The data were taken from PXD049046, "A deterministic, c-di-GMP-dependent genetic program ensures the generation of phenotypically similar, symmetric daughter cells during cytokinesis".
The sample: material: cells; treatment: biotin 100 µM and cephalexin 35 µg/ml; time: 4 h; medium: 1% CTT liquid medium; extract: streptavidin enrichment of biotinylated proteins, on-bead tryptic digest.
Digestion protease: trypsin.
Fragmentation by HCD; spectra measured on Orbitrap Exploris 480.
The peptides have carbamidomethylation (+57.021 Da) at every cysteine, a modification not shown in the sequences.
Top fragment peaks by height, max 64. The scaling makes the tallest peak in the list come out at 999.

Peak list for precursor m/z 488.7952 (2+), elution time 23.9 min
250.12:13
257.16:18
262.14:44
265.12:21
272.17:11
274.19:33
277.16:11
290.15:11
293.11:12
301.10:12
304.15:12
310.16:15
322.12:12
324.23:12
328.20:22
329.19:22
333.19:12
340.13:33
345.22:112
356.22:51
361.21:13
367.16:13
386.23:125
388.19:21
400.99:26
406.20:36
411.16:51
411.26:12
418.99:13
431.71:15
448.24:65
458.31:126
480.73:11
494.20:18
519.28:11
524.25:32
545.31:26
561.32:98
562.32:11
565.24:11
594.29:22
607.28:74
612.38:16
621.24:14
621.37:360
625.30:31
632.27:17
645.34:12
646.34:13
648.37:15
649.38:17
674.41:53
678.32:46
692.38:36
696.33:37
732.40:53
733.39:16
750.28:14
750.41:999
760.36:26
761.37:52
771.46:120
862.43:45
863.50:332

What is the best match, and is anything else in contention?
{"ILEYLAVR": 0.99}

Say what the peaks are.
274.19,y2 +VR
345.22,y3 +A
458.31,y4 +L
621.37,y5 +Y
750.41,y6 +E
863.50,y7 +L
356.22,b3 +ILE
519.28,b4 +Y
257.16,y2-17
328.20,y3-17
732.40,y6-18
733.39,y6-17
265.12,int(EY-28)
277.16,int(YL)
293.11,int(EY)
388.19,int(LEY-18)
406.20,int(LEY)
Further peaks fit a co-eluting peptide: SHDALTAPLLSVDK (3+, m/z 489.60): y2 262.14, b3 340.13, y3 361.21, b4 411.16, y4 448.24, b5 524.25, y5 561.32, b6 625.30, y6 674.41, b7 696.33, y7 771.46